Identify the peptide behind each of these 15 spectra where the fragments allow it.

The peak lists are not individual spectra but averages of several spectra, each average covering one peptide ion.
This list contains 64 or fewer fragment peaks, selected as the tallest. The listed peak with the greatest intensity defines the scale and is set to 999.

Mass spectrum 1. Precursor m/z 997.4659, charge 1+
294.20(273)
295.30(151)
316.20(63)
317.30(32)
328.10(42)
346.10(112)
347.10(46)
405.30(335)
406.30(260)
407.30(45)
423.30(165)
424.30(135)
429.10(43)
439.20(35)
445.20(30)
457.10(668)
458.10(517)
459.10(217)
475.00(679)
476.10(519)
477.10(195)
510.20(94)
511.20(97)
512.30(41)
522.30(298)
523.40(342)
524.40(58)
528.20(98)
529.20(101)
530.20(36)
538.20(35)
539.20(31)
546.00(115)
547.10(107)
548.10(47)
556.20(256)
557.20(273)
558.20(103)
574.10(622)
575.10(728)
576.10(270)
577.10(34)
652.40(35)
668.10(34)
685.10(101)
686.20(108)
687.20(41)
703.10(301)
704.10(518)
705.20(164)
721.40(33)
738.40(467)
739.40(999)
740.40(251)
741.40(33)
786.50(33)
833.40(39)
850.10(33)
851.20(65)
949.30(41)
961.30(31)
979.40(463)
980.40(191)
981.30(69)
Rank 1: EQFAVEM[+15.9949]K
Certainty: 0.99
Also possible: none in contention
Mods: oxidation on M7; Elemental formula: C43H68N10O15S; Theoretical neutral mass: 996.4586 Da
Matched peaks:
- y2, 294.20
- b3, 405.30
- y3, 423.30
- y4, 522.30
- b5-H2O, 557.20
- b5-H2O 13C, 558.20
- b6-H2O, 686.20
- b6-H2O 13C, 687.20
- b7-H2O, 833.40
- precursor-H2O, 979.40

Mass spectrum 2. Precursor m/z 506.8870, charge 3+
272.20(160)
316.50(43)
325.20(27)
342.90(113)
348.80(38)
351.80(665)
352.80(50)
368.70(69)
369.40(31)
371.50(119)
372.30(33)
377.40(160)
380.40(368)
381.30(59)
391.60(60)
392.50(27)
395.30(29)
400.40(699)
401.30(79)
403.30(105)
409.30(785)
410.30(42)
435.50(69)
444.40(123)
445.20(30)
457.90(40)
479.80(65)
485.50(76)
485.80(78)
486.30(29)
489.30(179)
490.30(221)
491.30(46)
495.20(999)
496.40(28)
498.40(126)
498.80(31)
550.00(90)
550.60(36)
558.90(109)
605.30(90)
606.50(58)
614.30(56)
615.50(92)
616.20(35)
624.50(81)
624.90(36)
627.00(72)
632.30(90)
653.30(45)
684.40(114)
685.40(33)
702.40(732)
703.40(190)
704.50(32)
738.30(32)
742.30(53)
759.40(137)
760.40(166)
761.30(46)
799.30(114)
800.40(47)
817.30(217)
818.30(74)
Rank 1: EHFAM[+15.9949]QGPDSMPR
Certainty: 0.99
Also possible: none in contention
Mods: oxidation on M5; Elemental formula: C63H95N19O21S2; Theoretical neutral mass: 1517.6391 Da; Taxon: Gallus gallus
Matched peaks:
- y2, 272.20
- y6-H2O++, 342.90
- y6++, 351.80
- y7++, 380.40
- b7-H2O++, 400.40
- y3, 403.30
- b7++, 409.30
- y8++, 444.40
- y4, 490.30
- y4 13C, 491.30
- b10-H2O++, 550.00
- b10++, 558.90
- y5, 605.30
- b5-H2O, 614.30
- b11-H2O++, 615.50
- b11++, 624.50
- y11++, 627.00
- b5, 632.30
- y6-H2O, 684.40
- y6-H2O 13C, 685.40
- y6, 702.40
- y6 13C, 703.40
- y7, 759.40
- b6, 760.40
- b6 13C, 761.30
- b7, 817.30
- b7 13C, 818.30

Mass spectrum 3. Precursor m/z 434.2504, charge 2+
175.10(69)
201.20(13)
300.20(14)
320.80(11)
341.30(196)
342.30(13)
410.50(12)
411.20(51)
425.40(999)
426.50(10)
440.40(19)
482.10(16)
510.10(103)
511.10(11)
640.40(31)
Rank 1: QVAEVPPK
Certainty: 0.90
Also possible: none in contention
Mods: none; Elemental formula: C39H66N10O12; Theoretical neutral mass: 866.4862 Da; Taxon: Gallus gallus
Matched peaks:
- y3, 341.30
- b4-NH3, 411.20
- precursor-H2O++, 425.40
- b5-NH3, 510.10
- b5-NH3 13C, 511.10
- y6, 640.40

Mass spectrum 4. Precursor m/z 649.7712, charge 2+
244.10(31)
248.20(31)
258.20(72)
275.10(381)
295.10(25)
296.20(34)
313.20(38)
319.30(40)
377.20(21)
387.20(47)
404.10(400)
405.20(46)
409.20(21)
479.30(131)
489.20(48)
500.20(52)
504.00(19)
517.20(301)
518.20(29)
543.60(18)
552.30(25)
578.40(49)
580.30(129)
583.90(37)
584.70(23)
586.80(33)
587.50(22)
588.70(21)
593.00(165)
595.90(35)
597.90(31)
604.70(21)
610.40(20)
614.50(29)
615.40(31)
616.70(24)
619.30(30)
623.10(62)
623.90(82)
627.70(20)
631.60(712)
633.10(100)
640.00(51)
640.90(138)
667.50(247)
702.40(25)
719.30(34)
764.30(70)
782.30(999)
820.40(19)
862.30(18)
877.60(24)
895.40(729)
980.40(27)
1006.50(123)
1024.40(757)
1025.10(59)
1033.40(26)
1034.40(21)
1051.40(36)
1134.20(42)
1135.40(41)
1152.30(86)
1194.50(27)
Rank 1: NC[+57.0215]EIDSTC[+57.0215]ATK
Certainty: 0.99
Also possible: none in contention
Mods: carbamidomethylation on C2 and carbamidomethylation on C8; Elemental formula: C49H83N15O22S2; Theoretical neutral mass: 1297.5279 Da; Taxon: Gallus gallus
Matched peaks:
- y2, 248.20
- b2, 275.10
- y3, 319.30
- b3-NH3, 387.20
- b3, 404.10
- b3 13C, 405.20
- y4, 479.30
- a4, 489.20
- b4-NH3, 500.20
- b4, 517.20
- b4 13C, 518.20
- y5, 580.30
- y10++, 593.00
- precursor-H2O++, 640.90
- b6, 719.30
- y7-H2O, 764.30
- y7, 782.30
- b7, 820.40
- y8, 895.40
- b8, 980.40
- y9-H2O, 1006.50
- y9, 1024.40
- b9-H2O, 1033.40
- b9, 1051.40
- b10, 1152.30

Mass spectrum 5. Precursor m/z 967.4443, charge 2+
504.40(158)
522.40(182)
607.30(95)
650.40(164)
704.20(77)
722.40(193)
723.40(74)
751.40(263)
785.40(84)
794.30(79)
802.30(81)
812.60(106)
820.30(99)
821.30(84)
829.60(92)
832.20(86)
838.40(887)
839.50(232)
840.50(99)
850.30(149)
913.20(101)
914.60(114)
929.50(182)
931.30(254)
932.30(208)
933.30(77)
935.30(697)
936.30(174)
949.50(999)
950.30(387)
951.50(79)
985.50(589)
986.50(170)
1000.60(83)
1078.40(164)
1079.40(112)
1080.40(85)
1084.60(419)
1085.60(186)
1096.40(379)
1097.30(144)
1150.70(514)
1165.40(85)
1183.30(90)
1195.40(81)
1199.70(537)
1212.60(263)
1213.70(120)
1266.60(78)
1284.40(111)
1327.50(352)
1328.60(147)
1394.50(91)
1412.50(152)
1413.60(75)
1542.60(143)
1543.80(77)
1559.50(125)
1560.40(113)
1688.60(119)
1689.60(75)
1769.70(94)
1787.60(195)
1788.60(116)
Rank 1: FEDSQDQVFSTQFEVK
Certainty: 0.99
Also possible: none in contention
Mods: none; Elemental formula: C86H124N20O31; Theoretical neutral mass: 1932.8741 Da
Matched peaks:
- y4, 522.40
- b5, 607.30
- y5, 650.40
- b6-H2O, 704.20
- b6, 722.40
- b6 13C, 723.40
- y6, 751.40
- y14++, 829.60
- b7-H2O, 832.20
- y7, 838.40
- y7 13C, 839.50
- b7, 850.30
- b8-H2O, 931.30
- b8, 949.50
- y8, 985.50
- y8 13C, 986.50
- b9-H2O, 1078.40
- y9, 1084.60
- y9 13C, 1085.60
- b9, 1096.40
- b9 13C, 1097.30
- b10-H2O, 1165.40
- b10, 1183.30
- y10, 1212.60
- y10 13C, 1213.70
- b11-H2O, 1266.60
- b11, 1284.40
- y11, 1327.50
- y11 13C, 1328.60
- b12-H2O, 1394.50
- b12, 1412.50
- b12 13C, 1413.60
- y13 or b13-NH3, 1542.60
- b13, 1559.50
- b13 13C, 1560.40
- b14, 1688.60
- b14 13C, 1689.60
- b15-H2O or y15-NH3, 1769.70
- b15, 1787.60
- b15 13C, 1788.60

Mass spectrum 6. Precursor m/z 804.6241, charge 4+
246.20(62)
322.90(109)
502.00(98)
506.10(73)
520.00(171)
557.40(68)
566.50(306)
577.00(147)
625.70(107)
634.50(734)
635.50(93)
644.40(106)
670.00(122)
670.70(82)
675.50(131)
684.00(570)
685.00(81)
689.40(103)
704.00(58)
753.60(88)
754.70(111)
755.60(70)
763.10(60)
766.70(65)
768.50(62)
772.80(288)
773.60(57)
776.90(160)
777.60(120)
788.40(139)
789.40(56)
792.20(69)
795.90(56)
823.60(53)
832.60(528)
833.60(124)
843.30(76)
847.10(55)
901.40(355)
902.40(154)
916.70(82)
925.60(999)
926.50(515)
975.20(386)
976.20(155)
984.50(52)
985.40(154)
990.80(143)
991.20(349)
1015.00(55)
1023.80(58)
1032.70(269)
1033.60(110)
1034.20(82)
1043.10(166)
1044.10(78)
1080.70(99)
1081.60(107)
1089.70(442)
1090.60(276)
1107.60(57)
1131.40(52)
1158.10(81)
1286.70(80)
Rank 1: C[+57.0215]SGRVEVLHNDVWGTVC[+57.0215]DEGWDLREAR
Certainty: 0.99
Also possible: none in contention
Mods: carbamidomethylation on C1 and carbamidomethylation on C17; Elemental formula: C135H207N43O45S2; Theoretical neutral mass: 3214.4673 Da
Matched peaks:
- y2, 246.20
- y5++, 322.90
- y8++, 502.00
- b9++, 520.00
- y9++, 566.50
- b10++, 577.00
- b11++, 634.50
- y5, 644.40
- b12++, 684.00
- b6, 689.40
- y11++, 704.00
- y12++, 753.60
- b13++, 776.90
- b7, 788.40
- b7 13C, 789.40
- y14-H2O++, 823.60
- y14++, 832.60
- y21+++, 843.30
- b15-H2O++, 847.10
- b8, 901.40
- b8 13C, 902.40
- y15++, 925.60
- y16++, 975.20
- b17++ or y8-NH3, 985.40
- b25+++, 991.20
- y17++, 1032.70
- b18-H2O++, 1034.20
- b18++, 1043.10
- y18-H2O++, 1080.70
- y18++, 1089.70
- b19++, 1107.60
- y9, 1131.40
- y19++, 1158.10
- b22++, 1286.70

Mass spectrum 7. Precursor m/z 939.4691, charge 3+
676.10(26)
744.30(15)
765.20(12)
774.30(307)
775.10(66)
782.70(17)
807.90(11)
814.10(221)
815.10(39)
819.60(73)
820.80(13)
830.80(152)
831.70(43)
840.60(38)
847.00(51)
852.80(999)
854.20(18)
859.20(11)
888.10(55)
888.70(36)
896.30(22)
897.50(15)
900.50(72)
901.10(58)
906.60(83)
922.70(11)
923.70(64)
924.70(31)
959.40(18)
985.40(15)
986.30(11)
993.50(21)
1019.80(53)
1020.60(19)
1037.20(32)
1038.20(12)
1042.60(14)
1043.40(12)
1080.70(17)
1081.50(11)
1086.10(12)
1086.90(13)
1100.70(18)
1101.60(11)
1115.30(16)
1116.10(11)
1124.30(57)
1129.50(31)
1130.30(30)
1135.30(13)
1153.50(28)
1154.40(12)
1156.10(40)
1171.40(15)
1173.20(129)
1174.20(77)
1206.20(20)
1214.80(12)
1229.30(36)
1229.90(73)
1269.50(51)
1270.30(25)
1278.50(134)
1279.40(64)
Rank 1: MLLIM[+15.9949]AVLAGM[+15.9949]LPASFGM[+15.9949]FPQCGEIK
Certainty: 0.35
Also possible: M[+15.9949]LLIMAVLAGM[+15.9949]LPASFGM[+15.9949]FPQCGEIK (prob. 0.20); other (prob. 0.45)
Localization is not certain.
Matched peaks (first sequence):
- y7, 774.30

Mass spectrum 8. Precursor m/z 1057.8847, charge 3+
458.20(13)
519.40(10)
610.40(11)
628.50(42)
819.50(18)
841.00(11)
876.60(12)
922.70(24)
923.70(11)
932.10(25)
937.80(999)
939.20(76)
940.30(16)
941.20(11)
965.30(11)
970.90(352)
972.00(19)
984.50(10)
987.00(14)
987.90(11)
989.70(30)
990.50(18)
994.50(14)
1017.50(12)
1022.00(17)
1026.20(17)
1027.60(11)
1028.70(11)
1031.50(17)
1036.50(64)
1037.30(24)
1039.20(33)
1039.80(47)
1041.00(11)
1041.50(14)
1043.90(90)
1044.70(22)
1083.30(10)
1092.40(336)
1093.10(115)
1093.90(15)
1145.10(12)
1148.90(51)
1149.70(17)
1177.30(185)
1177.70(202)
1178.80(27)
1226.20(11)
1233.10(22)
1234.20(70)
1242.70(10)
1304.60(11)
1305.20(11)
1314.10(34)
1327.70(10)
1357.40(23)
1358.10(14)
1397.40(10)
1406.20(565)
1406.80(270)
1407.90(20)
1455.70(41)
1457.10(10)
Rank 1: YVVPSC[+57.0215]LGLPLEYGSYTTALARAAVSVEGK
Certainty: 0.90
Also possible: none in contention
Mods: carbamidomethylation on C6; Elemental formula: C143H227N35O44S; Theoretical neutral mass: 3170.6322 Da; Taxon: Gallus gallus
Matched peaks:
- y18++, 922.70
- y27+++, 937.80
- y28+++, 970.90
- b9, 989.70
- b19++, 1036.50
- y20++, 1043.90
- y21++, 1092.40
- b20++, 1093.10
- y22++, 1148.90
- y23++, 1177.30
- b23-H2O++, 1233.10
- y25++, 1314.10
- y26++, 1357.40
- y27++, 1406.20
- y28++, 1455.70

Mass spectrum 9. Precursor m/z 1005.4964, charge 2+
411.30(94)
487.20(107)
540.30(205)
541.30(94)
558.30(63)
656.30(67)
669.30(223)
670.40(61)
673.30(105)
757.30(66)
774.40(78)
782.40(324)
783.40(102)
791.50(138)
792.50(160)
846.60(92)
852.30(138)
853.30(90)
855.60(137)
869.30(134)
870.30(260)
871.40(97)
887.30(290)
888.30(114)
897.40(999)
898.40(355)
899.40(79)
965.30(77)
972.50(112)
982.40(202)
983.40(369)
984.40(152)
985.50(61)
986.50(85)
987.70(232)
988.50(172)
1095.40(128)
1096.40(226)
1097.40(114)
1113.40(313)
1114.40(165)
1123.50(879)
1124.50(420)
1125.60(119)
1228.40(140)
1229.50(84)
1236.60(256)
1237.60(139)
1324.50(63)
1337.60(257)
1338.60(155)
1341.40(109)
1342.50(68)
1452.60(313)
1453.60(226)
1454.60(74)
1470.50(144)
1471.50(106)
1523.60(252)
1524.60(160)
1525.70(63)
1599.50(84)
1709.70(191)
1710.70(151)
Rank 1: WNWADTLLLDLEETYK
Certainty: 0.99
Also possible: none in contention
Mods: none; Elemental formula: C94H136N20O29; Theoretical neutral mass: 2008.9782 Da; Taxon: Gallus gallus
Matched peaks:
- y3, 411.30
- b3, 487.20
- y4, 540.30
- y4 13C, 541.30
- b4, 558.30
- b5-NH3, 656.30
- y5, 669.30
- y5 13C, 670.40
- b5, 673.30
- b6-NH3, 757.30
- b6, 774.40
- y6, 782.40
- y6 13C, 783.40
- y14++, 855.60
- b7-H2O, 869.30
- b7-NH3, 870.30
- b7-NH3 13C, 871.40
- b7, 887.30
- b7 13C, 888.30
- y7, 897.40
- y7 13C, 898.40
- b8-H2O, 982.40
- b8-NH3, 983.40
- b8-NH3 13C, 984.40
- b9-H2O, 1095.40
- b9-NH3, 1096.40
- b9-NH3 13C, 1097.40
- b9, 1113.40
- b9 13C, 1114.40
- y9, 1123.50
- y9 13C, 1124.50
- b10, 1228.40
- b10 13C, 1229.50
- y10, 1236.60
- y10 13C, 1237.60
- b11-NH3, 1324.50
- y11, 1337.60
- y11 13C, 1338.60
- b11, 1341.40
- b11 13C, 1342.50
- y12, 1452.60
- b12, 1470.50
- b12 13C, 1471.50
- y13, 1523.60
- y13 13C, 1524.60
- b13, 1599.50
- y14, 1709.70
- y14 13C, 1710.70

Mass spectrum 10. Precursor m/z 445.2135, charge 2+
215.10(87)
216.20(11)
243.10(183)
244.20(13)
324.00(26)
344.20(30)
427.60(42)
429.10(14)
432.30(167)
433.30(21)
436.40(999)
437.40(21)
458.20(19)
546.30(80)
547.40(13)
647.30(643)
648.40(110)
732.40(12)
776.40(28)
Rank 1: IETNPC[+57.0215]R
Certainty: 0.99
Also possible: none in contention
Mods: carbamidomethylation on C6; Elemental formula: C35H60N12O13S; Theoretical neutral mass: 888.4124 Da; Taxon: Gallus gallus
Matched peaks:
- a2, 215.10
- b2, 243.10
- b3, 344.20
- y3, 432.30
- y3 13C, 433.30
- precursor-H2O++, 436.40
- b4, 458.20
- y4, 546.30
- y4 13C, 547.40
- y5, 647.30
- y5 13C, 648.40
- y6, 776.40

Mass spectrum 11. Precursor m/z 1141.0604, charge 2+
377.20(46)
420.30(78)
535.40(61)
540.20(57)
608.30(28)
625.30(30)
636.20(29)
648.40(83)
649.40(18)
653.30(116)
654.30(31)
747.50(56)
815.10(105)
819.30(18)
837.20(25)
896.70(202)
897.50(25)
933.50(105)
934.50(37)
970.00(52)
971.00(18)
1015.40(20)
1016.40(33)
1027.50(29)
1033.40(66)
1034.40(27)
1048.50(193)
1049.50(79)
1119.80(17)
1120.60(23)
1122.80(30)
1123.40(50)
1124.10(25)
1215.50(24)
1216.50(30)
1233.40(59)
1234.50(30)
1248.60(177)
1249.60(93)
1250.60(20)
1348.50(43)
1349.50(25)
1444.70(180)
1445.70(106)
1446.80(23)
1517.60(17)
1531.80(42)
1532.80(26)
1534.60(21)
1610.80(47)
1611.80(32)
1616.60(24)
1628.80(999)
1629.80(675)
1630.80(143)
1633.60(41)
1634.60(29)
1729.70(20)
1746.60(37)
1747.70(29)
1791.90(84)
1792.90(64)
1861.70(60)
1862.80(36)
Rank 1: INDFYPSPVTVDWVIDGSTR
Certainty: 0.99
Also possible: none in contention
Mods: none; Elemental formula: C104H153N25O33; Theoretical neutral mass: 2280.1063 Da; Taxon: Gallus gallus
Matched peaks:
- y4, 420.30
- y5, 535.40
- a5, 625.30
- b5-NH3, 636.20
- y6, 648.40
- y6 13C, 649.40
- b5, 653.30
- b5 13C, 654.30
- y7, 747.50
- y15++, 815.10
- b7-H2O, 819.30
- b7, 837.20
- y16++, 896.70
- y8, 933.50
- y17++, 970.00
- b9-H2O, 1015.40
- b9-NH3, 1016.40
- y18++, 1027.50
- b9, 1033.40
- b9 13C, 1034.40
- y9, 1048.50
- y9 13C, 1049.50
- b11-H2O, 1215.50
- b11-NH3, 1216.50
- y11, 1248.60
- y11 13C, 1249.60
- b12, 1348.50
- b12 13C, 1349.50
- y13, 1444.70
- y13 13C, 1445.70
- b13-NH3, 1517.60
- y14, 1531.80
- y14 13C, 1532.80
- b13, 1534.60
- y15-H2O, 1610.80
- y15, 1628.80
- y15 13C, 1629.80
- b14, 1633.60
- b14 13C, 1634.60
- b15-NH3, 1729.70
- y16, 1791.90
- y16 13C, 1792.90

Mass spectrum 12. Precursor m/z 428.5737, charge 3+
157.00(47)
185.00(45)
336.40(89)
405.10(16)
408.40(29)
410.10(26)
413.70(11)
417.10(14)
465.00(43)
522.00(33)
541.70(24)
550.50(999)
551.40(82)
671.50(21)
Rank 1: AIGNAGEPASIKR
Certainty: 0.90
Also possible: none in contention
Mods: none; Elemental formula: C54H94N18O18; Theoretical neutral mass: 1282.6993 Da
Matched peaks:
- b2, 185.00
- y6++, 336.40
- b5-NH3, 410.10
- y9++, 465.00
- y10++, 522.00
- y11++, 550.50
- y6, 671.50

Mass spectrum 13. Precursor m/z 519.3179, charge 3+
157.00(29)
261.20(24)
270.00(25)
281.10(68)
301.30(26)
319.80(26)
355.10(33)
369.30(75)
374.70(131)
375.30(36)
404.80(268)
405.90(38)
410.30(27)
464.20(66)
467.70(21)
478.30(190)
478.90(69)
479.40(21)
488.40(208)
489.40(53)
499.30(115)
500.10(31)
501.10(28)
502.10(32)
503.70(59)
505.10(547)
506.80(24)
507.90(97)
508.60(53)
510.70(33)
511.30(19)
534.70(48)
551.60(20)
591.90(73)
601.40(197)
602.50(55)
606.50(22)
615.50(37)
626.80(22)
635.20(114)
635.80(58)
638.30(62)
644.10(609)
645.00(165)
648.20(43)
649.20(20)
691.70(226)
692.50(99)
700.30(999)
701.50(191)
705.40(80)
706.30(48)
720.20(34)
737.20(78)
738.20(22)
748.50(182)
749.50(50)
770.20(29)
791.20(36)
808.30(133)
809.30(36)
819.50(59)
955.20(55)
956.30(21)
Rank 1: RILGLLAAM[+15.9949]LPPFK
Certainty: 0.99
Also possible: none in contention
Mods: oxidation on M9; Elemental formula: C74H126N18O16S; Theoretical neutral mass: 1554.9320 Da
Matched peaks:
- b7++, 369.30
- y6++, 374.70
- b8++, 404.80
- y7++, 410.30
- b9++, 478.30
- y4, 488.40
- y4 13C, 489.40
- y5, 601.40
- y5 13C, 602.50
- y12++, 644.10
- y13++, 700.30
- b13++, 705.40
- y6, 748.50
- y6 13C, 749.50
- y7, 819.50

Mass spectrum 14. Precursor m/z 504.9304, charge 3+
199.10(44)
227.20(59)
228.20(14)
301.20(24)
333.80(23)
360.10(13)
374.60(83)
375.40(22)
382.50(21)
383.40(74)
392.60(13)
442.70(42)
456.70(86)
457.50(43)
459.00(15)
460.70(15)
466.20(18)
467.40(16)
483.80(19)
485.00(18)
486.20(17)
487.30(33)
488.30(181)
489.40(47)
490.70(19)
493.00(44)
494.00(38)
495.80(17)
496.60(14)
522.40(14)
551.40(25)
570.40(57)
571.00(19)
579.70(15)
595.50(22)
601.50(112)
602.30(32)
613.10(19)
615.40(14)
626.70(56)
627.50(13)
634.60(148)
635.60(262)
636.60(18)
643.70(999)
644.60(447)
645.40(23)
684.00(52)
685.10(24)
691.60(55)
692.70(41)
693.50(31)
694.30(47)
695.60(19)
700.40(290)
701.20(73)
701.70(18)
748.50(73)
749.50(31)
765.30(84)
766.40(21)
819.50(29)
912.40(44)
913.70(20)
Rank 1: ILNPYYMEVTAAK
Certainty: 0.90
Also possible: none in contention
Mods: none; Elemental formula: C70H109N15O20S; Theoretical neutral mass: 1511.7694 Da
Matched peaks:
- b2, 227.20
- y8++, 456.70
- b5, 601.50
- y11++, 643.70
- b12++, 684.00
- y12++, 700.40
- y8, 912.40

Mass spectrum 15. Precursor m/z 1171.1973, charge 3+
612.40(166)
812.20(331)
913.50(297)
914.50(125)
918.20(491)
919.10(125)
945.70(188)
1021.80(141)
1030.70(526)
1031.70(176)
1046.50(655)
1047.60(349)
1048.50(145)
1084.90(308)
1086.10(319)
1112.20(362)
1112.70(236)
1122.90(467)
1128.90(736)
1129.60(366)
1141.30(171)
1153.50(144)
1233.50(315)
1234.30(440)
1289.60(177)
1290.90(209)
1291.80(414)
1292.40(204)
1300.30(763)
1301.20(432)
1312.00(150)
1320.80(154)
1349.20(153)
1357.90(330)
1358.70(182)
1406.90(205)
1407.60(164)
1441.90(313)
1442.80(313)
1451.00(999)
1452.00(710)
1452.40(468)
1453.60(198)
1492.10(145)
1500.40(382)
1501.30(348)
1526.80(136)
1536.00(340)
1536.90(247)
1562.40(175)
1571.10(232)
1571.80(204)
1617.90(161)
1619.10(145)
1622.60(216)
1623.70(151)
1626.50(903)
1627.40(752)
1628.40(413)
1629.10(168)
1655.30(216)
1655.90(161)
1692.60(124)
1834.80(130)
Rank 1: KELAAVSVDC[+57.0215]SEYPKPDC[+57.0215]TAEDRPLC[+57.0215]GSDNK
Certainty: 0.99
Also possible: none in contention
Mods: carbamidomethylation on C10, carbamidomethylation on C18 and carbamidomethylation on C26; Elemental formula: C144H231N41O55S3; Theoretical neutral mass: 3510.5701 Da; Taxon: Gallus gallus
Matched peaks:
- b6, 612.40
- b9, 913.50
- b9 13C, 914.50
- y16++, 918.20
- b17++, 945.70
- y18++, 1030.70
- y9, 1046.50
- y9 13C, 1047.60
- y19++, 1112.20
- y30+++, 1128.90
- b22++, 1233.50
- b12, 1289.60
- y22++, 1300.30
- b23++, 1312.00
- y23++, 1357.90
- y24++, 1406.90
- y25++, 1451.00
- y26++, 1500.40
- y27-H2O++, 1526.80
- y27++, 1536.00
- y28-H2O++, 1562.40
- y28++, 1571.10
- y14, 1622.60
- y14 13C, 1623.70
- b29++, 1626.50
- y30++, 1692.60
- y16, 1834.80

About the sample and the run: The analysed material came from Gallus gallus. Method used for fragmentation: CID. Fragment tolerance: 0.5 m/z.